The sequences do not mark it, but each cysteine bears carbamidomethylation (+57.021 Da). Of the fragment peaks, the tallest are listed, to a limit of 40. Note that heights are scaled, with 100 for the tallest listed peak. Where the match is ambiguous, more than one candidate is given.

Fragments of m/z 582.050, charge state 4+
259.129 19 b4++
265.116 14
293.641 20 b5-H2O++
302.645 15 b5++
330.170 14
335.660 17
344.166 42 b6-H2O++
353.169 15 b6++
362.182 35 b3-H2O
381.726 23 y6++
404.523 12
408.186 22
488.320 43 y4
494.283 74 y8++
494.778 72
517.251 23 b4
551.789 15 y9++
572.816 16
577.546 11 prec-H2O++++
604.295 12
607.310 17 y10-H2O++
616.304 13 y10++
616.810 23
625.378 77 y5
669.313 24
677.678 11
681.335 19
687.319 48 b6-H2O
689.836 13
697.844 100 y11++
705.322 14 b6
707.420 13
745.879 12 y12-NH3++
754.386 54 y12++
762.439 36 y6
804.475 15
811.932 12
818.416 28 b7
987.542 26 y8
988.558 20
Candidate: HLEHSTIIYEDPQHHSLLR [99%]
PTMs: none | Monoisotopic mass: 2324.1662 Da | Share of listed intensity explained: 70% | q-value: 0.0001 | Residues the ladder does not order: H1-H4, P12-Q13, S16-R19

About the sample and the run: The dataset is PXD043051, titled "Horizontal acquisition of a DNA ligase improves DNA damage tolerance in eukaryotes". Species: Adineta vaga. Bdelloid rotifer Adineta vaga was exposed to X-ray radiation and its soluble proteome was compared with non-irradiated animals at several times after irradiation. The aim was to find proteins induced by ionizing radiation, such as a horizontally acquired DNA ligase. The peptides come from proteins digested with trypsin. Acquired on timsTOF Pro.